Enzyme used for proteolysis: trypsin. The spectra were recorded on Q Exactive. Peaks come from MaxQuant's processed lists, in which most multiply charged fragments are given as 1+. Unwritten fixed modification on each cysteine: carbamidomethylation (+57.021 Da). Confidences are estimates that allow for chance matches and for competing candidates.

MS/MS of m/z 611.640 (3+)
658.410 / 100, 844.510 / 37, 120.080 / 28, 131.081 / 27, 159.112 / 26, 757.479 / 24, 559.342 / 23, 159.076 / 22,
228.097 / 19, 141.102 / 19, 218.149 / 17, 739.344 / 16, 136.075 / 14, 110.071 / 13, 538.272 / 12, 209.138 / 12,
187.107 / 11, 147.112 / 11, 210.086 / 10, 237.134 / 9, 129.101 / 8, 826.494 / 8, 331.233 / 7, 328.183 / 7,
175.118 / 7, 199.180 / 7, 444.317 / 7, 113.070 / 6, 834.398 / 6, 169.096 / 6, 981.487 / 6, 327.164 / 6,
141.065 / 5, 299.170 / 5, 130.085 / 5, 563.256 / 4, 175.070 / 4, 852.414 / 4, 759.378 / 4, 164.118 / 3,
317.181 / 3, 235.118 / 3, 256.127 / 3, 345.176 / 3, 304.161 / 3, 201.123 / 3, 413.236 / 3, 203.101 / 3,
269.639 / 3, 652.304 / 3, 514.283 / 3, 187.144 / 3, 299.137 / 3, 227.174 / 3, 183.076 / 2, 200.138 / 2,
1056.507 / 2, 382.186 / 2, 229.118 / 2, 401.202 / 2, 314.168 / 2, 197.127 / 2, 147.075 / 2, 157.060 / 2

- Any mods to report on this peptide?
  No modification to report.

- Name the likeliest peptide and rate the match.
  HVYYLTGFLSNPHER
Reliability: 99%
Other candidates: none close

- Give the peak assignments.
  120.08 → immonium F
739.34 → y6
136.08 → immonium Y
110.07 → immonium H
538.27 → y4
209.14 → a2
237.13 → b2
175.12 → y1
834.40 → b7
981.49 → b8
563.26 → b4
852.41 → y7
759.38 → b6-H2O
304.16 → y2
269.64 → y4²⁺
652.30 → y5
1056.51 → y9
382.19 → b3-H2O

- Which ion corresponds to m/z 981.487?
  The peak at m/z 981.487 is assigned to b8, which represents the first 8 residues (HVYYLTGF), charge 1+.

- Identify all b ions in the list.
  b2, b4, b7 and b8.

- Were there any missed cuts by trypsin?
  Zero missed sites.

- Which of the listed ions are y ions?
  y1, y2, y4, y5, y6, y7 and y9.